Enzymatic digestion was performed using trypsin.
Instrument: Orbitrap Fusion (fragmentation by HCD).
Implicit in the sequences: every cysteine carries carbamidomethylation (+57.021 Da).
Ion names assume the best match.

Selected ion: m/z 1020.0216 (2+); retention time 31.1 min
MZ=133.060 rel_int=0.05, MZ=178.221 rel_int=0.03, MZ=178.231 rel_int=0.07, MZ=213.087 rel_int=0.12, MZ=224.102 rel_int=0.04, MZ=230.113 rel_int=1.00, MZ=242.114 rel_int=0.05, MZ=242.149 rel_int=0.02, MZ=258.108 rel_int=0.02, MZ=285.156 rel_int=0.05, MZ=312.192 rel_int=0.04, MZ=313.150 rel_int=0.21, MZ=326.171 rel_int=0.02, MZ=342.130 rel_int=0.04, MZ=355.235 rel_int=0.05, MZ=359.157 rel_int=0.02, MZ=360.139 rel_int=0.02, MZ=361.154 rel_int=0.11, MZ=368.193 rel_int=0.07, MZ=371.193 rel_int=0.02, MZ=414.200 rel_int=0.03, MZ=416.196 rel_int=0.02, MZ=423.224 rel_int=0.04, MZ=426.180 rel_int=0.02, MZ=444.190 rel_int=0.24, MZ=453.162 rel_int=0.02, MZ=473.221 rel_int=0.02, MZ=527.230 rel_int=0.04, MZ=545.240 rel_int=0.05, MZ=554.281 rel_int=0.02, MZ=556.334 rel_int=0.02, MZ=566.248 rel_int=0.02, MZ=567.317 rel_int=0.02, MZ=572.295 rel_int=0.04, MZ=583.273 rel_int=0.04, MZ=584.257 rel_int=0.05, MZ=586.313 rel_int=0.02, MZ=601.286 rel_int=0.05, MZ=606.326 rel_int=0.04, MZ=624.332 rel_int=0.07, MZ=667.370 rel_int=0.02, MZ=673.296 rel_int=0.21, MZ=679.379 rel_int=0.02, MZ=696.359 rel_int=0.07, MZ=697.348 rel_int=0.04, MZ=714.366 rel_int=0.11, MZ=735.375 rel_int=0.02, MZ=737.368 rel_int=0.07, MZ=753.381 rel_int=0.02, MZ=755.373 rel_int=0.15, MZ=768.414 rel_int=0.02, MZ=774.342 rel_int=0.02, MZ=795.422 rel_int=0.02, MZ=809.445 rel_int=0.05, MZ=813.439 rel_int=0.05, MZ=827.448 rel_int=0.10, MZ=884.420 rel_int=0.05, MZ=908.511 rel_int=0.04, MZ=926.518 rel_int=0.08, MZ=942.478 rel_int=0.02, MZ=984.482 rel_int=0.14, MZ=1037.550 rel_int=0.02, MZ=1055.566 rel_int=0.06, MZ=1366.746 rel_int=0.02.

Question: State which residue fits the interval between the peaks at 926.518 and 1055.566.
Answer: The spacing of 129.048 matches glutamate (E), whose residue mass is 129.043.

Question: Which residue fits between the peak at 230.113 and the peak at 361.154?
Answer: That is a gap of 131.041, so it matches methionine (M) (residue mass 131.040).

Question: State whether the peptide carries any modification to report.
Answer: No modifications to list.

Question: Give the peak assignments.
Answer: 133.06 is y1 +N, 230.11 is y2 +P, 361.15 is y3 +M, 673.30 is y7, 774.34 is y8 +T, 984.48 is y10 +PL, 355.24 is b3 +LLQ, 714.37 is b6 +ETE, 827.45 is b7 +L, 926.52 is b8 +V, 1055.57 is b9 +E, 1366.75 is b12 +PLT, 213.09 is y2-NH3, 567.32 is b5-H2O, 696.36 is b6-H2O, 809.45 is b7-H2O, 908.51 is b8-H2O, 1037.55 is b9-H2O, 224.10 is internal-PSG-H2O, 242.11 is internal-PSG, 242.15 is internal-LQ, 258.11 is internal-QE, 312.19 is internal-PLT, 313.15 is internal-PSGA, 326.17 is internal-VEP, 342.13 is internal-ETE-H2O, 359.16 is internal-QET, 360.14 is internal-ETE, 371.19 is internal-LQE, 444.19 is internal-PSGAM, 473.22 is internal-ETEL

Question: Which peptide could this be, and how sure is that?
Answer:
#1 LLQETELVEPLTPSGAMPN - 99%